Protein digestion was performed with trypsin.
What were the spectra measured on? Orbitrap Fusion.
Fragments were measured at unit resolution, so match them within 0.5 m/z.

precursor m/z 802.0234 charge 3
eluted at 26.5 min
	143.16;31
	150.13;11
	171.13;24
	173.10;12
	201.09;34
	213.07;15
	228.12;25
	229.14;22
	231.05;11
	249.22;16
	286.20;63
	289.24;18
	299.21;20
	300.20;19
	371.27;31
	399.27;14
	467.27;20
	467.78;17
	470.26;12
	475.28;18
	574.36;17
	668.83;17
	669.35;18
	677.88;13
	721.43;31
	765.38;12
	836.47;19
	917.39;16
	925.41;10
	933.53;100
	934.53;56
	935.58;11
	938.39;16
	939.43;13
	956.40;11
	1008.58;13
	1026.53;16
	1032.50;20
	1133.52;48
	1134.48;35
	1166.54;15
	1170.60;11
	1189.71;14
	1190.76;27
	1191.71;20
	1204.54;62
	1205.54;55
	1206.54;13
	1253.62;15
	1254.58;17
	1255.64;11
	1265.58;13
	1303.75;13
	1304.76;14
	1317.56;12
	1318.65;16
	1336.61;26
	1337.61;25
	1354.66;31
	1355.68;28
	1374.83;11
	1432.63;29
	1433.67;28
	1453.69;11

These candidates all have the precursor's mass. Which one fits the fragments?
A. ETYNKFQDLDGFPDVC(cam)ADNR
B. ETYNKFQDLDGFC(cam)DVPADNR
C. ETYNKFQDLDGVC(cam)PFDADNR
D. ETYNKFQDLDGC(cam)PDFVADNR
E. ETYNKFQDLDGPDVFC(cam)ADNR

D, sequence ETYNKFQDLDGC(cam)PDFVADNR.

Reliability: 0.99
Peak labels:
213.07  b2-H2O
231.05  b2
289.24  y2
467.27  y8^2
475.28  y4
574.36  y5
721.43  y6
765.38  b6-H2O
836.47  y7
933.53  y8
934.53  y8 iso1
956.40  b16-H2O^2
1026.53  b8
1254.58  b10
1255.64  b10 iso1
1265.58  y11
1453.69  b12-H2O